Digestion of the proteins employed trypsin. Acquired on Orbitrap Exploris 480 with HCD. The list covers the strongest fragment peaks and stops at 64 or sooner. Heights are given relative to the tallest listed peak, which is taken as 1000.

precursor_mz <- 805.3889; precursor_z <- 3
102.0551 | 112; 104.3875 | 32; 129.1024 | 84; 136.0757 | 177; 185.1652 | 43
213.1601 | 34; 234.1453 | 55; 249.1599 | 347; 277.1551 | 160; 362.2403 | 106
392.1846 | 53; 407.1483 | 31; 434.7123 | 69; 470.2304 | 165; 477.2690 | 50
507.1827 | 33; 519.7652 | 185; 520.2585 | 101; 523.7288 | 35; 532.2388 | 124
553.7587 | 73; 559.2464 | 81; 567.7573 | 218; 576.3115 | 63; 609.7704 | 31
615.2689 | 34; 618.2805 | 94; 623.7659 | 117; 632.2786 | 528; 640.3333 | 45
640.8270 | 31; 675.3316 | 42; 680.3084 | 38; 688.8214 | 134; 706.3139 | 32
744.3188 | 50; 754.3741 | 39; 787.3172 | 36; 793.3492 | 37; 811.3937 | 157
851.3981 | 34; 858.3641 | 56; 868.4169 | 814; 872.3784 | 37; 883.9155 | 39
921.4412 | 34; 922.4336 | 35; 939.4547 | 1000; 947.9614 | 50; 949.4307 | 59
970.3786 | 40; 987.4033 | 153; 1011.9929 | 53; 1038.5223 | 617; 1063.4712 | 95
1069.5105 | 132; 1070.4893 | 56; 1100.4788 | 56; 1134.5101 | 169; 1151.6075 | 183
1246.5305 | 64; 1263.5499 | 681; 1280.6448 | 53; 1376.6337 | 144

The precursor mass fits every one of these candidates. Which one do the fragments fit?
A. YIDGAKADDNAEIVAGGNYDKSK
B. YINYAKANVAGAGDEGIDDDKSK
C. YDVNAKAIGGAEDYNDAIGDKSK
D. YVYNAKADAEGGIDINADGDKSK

(A)

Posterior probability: 99%
Marked peaks: 234.1453 = y2; 362.2403 = y3; 477.2690 = y4; 640.3333 = y5; 754.3741 = y6; 811.3937 = y7; 868.4169 = y8; 434.7123 = y8^2; 939.4547 = y9; 470.2304 = y9^2; 1038.5223 = y10; 519.7652 = y10^2; 1151.6075 = y11; 576.3115 = y11^2; 1280.6448 = y12; 640.8270 = y12^2; 883.9155 = y17^2; 947.9614 = y18^2; 1011.9929 = y20^2; 1069.5105 = y21^2; 277.1551 = b2; 392.1846 = b3; 949.4307 = b9; 1063.4712 = b10; 532.2388 = b10^2; 1134.5101 = b11; 567.7573 = b11^2; 1263.5499 = b12; 632.2786 = b12^2; 1376.6337 = b13; 688.8214 = b13^2; 129.1024 = y1-H2O; 851.3981 = y8-NH3; 921.4412 = y9-H2O; 922.4336 = y9-NH3; 523.7288 = b10-NH3^2; 559.2464 = b11-NH3^2; 1246.5305 = b12-NH3; 623.7659 = b12-NH3^2; 680.3084 = b13-NH3^2; 249.1599 = a2; 185.1652 = int(IV-CO); 213.1601 = int(IV); 102.0551 = immonium E; 136.0757 = immonium Y